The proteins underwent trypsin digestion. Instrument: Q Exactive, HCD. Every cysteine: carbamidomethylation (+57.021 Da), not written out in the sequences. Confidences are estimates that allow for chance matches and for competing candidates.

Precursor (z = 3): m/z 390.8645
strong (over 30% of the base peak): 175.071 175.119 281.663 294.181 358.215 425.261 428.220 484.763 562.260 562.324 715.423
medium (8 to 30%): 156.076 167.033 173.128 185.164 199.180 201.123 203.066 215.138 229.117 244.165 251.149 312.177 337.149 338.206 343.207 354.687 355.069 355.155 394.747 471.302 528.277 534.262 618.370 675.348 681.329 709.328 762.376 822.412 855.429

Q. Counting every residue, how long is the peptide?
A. The peptide has 9 residues.

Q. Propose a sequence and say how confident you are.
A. DSIFREEFK, probability 0.99

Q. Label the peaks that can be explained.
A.
175.07,a2
203.07,b2
294.18,y2
354.69,y5++
428.22,y6++
484.76,y7++
528.28,y8++
562.26,FREE internal
855.43,y6
Another precursor seems to contribute: LVEIPFKPAR (3+), giving y1 175.12, y3 343.21, y4 471.30, y5 618.37, y6 715.42